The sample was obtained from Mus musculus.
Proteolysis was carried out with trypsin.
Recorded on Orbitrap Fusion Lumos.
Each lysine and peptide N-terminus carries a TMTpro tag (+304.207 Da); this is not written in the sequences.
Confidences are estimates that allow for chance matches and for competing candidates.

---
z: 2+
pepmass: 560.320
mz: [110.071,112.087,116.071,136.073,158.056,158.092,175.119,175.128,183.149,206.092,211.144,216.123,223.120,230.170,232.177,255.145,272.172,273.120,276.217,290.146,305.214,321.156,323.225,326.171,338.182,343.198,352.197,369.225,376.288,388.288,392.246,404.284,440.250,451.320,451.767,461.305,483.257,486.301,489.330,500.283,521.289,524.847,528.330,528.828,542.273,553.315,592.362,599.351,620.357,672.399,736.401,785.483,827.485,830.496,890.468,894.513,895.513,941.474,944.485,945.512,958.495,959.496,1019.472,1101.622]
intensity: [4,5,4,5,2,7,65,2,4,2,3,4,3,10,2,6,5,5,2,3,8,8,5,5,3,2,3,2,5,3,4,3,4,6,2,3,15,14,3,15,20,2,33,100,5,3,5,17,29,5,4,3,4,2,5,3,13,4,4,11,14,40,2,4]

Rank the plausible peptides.
SEVPLDR
How sure: 85%

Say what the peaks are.
175.119: y1; 620.357: b3; 521.289: b2; 599.351: y5; 500.283: y4; 483.257: y4-NH3; 945.512: b6; 305.214: cleaved tag; 158.092: y1-NH3; 273.120: y2-NH3; 326.171: int EVP; 112.087: immonium R-NH3; 592.362: a3; 392.246: b1; 290.146: y2; 830.496: b5

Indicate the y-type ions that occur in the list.
y1, y2, y4 and y5.

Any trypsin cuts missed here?
Zero.